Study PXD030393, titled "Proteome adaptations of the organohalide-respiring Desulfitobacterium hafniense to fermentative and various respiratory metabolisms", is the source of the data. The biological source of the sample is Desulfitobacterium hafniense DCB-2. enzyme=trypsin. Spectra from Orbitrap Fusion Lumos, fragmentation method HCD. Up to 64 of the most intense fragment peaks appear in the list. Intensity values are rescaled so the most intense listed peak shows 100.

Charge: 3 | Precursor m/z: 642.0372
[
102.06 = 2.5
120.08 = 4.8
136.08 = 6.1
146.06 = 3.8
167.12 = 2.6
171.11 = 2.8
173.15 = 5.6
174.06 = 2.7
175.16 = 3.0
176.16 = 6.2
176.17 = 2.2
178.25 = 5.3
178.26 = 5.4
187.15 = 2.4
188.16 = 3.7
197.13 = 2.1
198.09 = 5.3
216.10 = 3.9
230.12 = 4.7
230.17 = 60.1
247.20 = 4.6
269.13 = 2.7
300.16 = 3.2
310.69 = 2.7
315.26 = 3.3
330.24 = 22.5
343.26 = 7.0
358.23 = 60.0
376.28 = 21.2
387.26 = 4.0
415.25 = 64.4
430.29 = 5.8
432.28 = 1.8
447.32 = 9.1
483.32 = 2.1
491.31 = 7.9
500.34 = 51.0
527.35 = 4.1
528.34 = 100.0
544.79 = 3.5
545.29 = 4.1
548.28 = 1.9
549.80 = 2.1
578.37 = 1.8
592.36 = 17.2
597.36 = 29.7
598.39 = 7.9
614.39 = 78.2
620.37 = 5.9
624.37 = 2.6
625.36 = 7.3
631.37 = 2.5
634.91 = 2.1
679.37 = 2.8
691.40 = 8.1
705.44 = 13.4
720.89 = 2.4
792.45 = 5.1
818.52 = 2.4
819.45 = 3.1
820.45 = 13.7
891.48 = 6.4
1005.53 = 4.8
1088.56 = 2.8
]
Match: [TMT6plex]-ISW[Trp->Kynurenin]AEANTLLTDK[TMT6plex] (good)
Mass error: +9.3 ppm
From protein: Trimethylamine-N-oxide reductase (Cytochrome c) (Dhaf_4918, B8G0H6)
Position in protein: 74-86
Protein's organism: Desulfitobacterium hafniense
Annotation: 230.17 (tag ion), 376.28 (y1), 592.36 (y3), 820.45 (b5), 705.44 (y4), 691.40 (b4), 491.31 (y2), 343.26 (b1), 891.48 (b6), 620.37 (b3), 430.29 (b2), 792.45 (a5), 1005.53 (b7), 315.26 (a1), 1088.56 (b8-H2O), 102.06 (immonium E), 818.52 (y5)